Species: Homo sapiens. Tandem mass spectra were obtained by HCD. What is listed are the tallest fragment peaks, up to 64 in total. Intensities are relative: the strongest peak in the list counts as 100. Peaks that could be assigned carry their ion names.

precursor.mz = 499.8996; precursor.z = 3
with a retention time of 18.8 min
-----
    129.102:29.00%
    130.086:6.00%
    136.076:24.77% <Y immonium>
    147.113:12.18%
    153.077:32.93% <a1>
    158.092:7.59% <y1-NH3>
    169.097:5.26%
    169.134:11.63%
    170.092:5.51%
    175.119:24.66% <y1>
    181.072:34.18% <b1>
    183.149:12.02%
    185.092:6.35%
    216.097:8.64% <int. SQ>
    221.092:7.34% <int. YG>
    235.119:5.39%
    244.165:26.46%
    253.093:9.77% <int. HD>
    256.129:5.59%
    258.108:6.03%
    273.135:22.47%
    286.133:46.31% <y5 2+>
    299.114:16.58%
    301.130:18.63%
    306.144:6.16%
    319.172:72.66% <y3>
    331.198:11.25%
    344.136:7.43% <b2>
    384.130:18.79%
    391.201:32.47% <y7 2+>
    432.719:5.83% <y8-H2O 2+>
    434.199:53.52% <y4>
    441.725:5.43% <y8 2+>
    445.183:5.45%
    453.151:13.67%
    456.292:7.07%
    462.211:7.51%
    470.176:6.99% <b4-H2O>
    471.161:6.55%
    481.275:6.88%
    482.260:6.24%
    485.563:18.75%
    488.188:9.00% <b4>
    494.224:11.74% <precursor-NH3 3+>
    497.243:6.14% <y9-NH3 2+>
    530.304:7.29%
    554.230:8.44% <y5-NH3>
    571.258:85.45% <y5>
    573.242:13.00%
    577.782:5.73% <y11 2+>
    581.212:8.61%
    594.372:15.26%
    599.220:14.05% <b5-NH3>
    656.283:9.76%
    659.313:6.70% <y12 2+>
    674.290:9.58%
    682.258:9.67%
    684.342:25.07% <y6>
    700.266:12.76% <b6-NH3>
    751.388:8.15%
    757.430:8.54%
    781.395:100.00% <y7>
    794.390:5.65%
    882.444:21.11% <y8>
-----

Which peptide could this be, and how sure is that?
[Carbamyl]-HYGSQTPLHDGSR
ID confidence: almost certain, 99%
Competing matches: none

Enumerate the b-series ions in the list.
b1, b2 and b4.

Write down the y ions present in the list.
y1, y3, y4, y5, y6, y7, y8, y11 and y12.